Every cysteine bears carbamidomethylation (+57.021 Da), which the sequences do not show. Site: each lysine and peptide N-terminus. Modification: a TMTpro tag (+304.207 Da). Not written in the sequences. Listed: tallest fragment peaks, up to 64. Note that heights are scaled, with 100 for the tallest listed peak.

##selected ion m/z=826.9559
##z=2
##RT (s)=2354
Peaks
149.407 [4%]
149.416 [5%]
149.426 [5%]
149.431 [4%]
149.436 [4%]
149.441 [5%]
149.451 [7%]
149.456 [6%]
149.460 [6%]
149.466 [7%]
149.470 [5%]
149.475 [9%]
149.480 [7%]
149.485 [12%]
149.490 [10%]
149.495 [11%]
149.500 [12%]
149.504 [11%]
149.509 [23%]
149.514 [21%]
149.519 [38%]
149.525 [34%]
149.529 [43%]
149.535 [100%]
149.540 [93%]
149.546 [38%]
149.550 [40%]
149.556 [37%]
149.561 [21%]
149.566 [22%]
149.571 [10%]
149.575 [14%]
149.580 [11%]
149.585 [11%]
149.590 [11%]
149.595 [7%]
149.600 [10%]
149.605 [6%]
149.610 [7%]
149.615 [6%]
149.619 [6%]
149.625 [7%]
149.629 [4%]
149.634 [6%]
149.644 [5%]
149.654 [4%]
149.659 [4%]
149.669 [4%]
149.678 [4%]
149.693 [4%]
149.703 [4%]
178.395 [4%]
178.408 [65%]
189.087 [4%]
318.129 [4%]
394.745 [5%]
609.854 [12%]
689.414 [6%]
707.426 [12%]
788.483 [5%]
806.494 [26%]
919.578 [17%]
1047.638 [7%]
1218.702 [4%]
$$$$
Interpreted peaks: 707.426 b4 | 806.494 b5 | 919.578 b6 | 1047.638 b7 | 1218.702 b9 | 318.129 y3-H2O | 689.414 b4-H2O | 788.483 b5-H2O
Peptide: LTSTVLQNGVSET
Reliability: 0.90
Modifications: only the fixed ones
Share of listed intensity explained: 8%
Bonds covered: 5 of 12
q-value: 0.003
Source protein: RNA polymerase II-associated protein 1 (RPAP1, Q9BWH6)
Observed mass: 1651.897 Da
Stretches of unproven order: L1-T4, N8-G9, V10-T13

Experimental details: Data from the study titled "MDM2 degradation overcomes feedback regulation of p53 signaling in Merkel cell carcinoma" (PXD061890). Sample organism: Homo sapiens. The digest was prepared with trypsin. The instrument was Orbitrap Fusion Lumos, and the fragmentation method was HCD.